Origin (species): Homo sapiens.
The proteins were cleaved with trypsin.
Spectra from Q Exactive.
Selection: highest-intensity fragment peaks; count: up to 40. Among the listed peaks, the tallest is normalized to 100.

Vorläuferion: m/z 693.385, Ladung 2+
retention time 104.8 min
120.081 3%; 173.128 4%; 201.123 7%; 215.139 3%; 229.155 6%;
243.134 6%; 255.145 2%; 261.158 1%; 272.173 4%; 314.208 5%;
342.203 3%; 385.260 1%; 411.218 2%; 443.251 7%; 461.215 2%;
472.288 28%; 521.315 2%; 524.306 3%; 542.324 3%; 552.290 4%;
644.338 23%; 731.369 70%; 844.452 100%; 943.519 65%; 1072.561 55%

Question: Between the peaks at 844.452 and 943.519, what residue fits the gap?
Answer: Between the peaks lies a gap of 99.067, matching valine (V), for which the residue mass is 99.068.

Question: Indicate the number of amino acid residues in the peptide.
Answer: Residues: 13.

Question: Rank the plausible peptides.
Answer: SLLEVLSGDSLPR
Certainty: very strong

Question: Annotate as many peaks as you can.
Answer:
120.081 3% none; 173.128 4% a2+; 201.123 7% b2+; 215.139 3% internal LE-CO; 229.155 6% none;
243.134 6% internal LE; 255.145 2% y2-NH3+; 261.158 1% none; 272.173 4% y2+; 314.208 5% b3+;
342.203 3% internal LEV; 385.260 1% y3+; 411.218 2% none; 443.251 7% b4+; 461.215 2% none;
472.288 28% y4+; 521.315 2% none; 524.306 3% b5-H2O+; 542.324 3% b5+; 552.290 4% none;
644.338 23% y6+; 731.369 70% y7+; 844.452 100% y8+; 943.519 65% y9+; 1072.561 55% y10+

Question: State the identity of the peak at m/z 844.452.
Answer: m/z 844.452 is labelled y8+, which refers to the last 8 residues (LSGDSLPR), charge 1+.

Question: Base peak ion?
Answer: The peak at m/z 844.452 is y8+: the last 8 residues (LSGDSLPR), charge 1+.

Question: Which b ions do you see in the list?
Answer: b2, b3, b4 and b5.

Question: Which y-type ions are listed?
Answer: y2, y3, y4, y6, y7, y8, y9 and y10.